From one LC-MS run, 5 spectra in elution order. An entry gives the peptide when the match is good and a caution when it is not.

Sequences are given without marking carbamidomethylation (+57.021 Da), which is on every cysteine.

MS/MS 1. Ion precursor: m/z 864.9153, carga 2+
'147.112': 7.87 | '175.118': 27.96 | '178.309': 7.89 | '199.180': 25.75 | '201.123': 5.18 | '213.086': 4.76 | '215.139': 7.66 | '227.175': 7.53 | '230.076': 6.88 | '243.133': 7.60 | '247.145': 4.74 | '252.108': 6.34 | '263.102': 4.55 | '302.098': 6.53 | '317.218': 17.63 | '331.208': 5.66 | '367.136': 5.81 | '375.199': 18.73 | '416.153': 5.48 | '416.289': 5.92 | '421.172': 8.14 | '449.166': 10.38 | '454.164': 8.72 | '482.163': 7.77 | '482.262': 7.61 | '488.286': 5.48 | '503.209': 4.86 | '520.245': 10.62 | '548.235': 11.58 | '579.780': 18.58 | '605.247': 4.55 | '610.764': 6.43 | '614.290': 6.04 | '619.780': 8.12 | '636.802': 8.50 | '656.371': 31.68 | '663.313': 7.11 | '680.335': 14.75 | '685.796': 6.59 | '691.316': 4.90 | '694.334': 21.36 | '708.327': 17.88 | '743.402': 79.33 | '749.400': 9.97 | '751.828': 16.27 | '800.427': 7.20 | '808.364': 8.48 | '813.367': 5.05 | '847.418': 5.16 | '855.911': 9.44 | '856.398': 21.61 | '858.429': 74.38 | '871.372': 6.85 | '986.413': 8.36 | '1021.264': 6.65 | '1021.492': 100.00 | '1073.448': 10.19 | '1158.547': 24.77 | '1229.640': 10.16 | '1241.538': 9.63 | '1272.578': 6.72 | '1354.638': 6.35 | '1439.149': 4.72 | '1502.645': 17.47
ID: LIDN(+0.98)NHYDSPAIAER [0.90]
Theoretical neutral mass: 1727.8115 Da
What each peak is:
  1021.492 y9
  743.402 y7
  858.429 y8
  656.371 y6
  175.118 y1
  199.180 a2
  1158.547 y10
  856.398 prec-17^2
  375.199 y3
  579.780 y10^2
  708.327 b6
  1502.645 y13
  751.828 y13^2
  680.335 a6
  1073.448 b9
  1241.538 b11
  855.911 prec-18^2
  636.802 y11^2
  808.364 y14^2
  986.413 b8
  482.163 internal-DN(+0.98)NH
  482.262 internal-PAIAE
  227.175 b2
  230.076 internal-N(+0.98)N
  1272.578 y11
  685.796 y12-17^2
  1354.638 b12
  252.108 internal-NH
  367.136 internal-N(+0.98)NH
  416.153 internal-HYD
  488.286 y4

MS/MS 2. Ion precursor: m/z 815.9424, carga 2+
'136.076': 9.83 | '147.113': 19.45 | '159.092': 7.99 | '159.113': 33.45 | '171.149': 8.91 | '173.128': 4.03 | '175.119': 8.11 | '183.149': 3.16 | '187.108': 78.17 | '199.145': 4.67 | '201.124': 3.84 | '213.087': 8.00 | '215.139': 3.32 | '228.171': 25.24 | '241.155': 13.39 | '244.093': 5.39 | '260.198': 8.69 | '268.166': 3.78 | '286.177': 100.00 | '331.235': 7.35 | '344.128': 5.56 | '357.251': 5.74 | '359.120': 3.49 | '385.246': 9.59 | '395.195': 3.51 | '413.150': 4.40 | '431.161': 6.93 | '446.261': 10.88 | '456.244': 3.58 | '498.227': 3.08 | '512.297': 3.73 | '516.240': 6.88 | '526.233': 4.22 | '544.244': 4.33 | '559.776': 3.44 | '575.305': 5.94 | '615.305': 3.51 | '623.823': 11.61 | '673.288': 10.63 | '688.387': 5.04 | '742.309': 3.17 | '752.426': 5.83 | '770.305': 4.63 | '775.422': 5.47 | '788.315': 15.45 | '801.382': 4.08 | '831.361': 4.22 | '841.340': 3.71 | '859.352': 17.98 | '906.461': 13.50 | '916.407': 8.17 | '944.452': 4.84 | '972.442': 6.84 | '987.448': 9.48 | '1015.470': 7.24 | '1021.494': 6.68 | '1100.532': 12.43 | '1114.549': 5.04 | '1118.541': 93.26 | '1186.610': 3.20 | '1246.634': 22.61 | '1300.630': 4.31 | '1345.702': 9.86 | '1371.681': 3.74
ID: not identified

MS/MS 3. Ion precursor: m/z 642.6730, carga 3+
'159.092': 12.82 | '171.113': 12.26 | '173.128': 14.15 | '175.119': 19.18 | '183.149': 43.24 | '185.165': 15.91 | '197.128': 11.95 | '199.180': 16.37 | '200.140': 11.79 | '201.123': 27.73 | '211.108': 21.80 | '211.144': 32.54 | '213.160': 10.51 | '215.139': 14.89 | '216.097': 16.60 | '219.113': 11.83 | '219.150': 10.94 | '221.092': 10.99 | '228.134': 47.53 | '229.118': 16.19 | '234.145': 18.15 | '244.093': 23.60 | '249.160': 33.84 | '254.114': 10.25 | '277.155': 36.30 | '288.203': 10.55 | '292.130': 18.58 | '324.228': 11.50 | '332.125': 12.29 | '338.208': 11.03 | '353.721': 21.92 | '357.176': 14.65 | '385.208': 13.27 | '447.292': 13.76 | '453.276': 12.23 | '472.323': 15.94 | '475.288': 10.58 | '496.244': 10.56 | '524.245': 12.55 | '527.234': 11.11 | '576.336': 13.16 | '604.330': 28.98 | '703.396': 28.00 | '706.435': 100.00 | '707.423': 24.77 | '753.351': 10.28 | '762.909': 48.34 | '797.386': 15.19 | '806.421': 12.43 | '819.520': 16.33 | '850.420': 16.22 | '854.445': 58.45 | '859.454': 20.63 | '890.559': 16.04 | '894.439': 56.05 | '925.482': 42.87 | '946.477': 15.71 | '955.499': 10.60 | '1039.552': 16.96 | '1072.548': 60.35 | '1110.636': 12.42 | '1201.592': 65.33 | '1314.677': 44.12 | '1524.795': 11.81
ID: VQSSPLLEFAFMEATKK [0.99]
Theoretical neutral mass: 1924.9968 Da | Peptide ends: one end was not made by the enzyme
What each peak is:
  1201.592 y10
  762.909 y13^2
  228.134 b2
  1314.677 y11
  925.482 y8
  211.108 b2-17
  447.292 y4
  385.208 internal-SSPL
  576.336 y5
  806.421 y14^2
  332.125 internal-MEA
  1524.795 y13
  200.140 a2
  324.228 internal-PLL

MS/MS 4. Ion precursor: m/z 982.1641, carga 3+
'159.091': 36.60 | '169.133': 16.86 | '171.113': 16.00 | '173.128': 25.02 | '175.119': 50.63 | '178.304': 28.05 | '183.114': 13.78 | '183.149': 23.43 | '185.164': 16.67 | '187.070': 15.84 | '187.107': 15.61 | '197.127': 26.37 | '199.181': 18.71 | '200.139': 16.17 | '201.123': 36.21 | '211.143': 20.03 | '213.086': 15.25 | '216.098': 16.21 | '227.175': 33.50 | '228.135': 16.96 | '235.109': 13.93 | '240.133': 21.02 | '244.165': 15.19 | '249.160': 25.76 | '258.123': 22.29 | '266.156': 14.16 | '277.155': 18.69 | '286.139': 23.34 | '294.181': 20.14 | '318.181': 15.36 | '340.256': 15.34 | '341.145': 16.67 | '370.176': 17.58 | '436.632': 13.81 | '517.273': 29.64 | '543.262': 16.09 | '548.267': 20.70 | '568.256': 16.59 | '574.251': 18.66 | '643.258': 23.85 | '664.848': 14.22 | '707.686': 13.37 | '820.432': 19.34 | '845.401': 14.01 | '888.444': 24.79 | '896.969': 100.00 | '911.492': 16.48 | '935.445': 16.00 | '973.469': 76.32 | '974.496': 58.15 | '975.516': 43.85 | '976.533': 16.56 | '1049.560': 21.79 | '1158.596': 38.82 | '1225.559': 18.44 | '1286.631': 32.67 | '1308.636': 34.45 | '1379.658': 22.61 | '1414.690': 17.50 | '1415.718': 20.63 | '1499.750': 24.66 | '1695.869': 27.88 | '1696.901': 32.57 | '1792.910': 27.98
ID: EGVAWVTFDFPPVNVQGKPMLDDLNR [0.90]
Theoretical neutral mass: 2943.4589 Da
What each peak is:
  896.969 y16^2
  973.469 y8
  175.119 y1
  1158.596 y10
  159.091 W immonium
  1286.631 y11
  517.273 y4
  1792.910 y16
  1695.869 y15
  888.444 y16-17^2
  1499.750 y13
  286.139 b3
  294.181 internal-PPV
  228.135 internal-GVA
  543.262 b5
  187.070 b2

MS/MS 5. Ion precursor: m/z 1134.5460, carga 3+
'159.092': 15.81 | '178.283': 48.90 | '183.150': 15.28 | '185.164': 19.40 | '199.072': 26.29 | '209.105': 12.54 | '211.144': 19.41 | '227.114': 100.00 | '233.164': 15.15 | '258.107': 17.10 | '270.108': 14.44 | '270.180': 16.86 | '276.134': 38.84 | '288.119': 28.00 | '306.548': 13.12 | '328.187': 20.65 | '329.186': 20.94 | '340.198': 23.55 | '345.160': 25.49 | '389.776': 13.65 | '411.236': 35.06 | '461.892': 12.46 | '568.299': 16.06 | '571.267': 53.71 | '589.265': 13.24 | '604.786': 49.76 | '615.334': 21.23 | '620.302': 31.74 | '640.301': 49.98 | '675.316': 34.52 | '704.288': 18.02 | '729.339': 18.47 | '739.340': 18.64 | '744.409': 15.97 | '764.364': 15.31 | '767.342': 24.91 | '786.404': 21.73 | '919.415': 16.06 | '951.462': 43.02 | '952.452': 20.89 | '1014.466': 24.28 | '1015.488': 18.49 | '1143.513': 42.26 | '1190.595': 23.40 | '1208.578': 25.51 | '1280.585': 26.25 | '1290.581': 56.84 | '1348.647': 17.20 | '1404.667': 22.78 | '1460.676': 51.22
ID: FQSSAVM(+15.99)ALQEASEAYLVGLFEDTNLCAIHA [0.90]
Theoretical neutral mass: 3400.5955 Da | Peptide ends: one end was not made by the enzyme
What each peak is:
  227.114 y2
  1290.581 y11
  571.267 y5
  1460.676 y13
  951.462 b9
  1143.513 y10
  276.134 b2
  411.236 y4
  620.302 b6
  288.119 internal-EAS
  345.160 b3-18
  767.342 b7
  1014.466 y9
  340.198 y3
  258.107 internal-QE
  270.180 internal-LVG
  270.108 internal-EAS-18
  209.105 y2-18

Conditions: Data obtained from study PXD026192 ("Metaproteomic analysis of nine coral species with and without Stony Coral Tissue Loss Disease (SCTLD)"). Coral skeleton with tissue was lysed in 5% SDS by brushing and tip sonication, then reduced (DTT), alkylated (CAA) and trypsin-digested on micro S-traps; label-free bottom-up LC-MS/MS on an Orbitrap Fusion Lumos. Experimental condition: organism: Meandrina meandrites; material: coral nubbin (tissue with skeleton). The peptides come from proteins digested with trypsin. MS used: Orbitrap Fusion Lumos.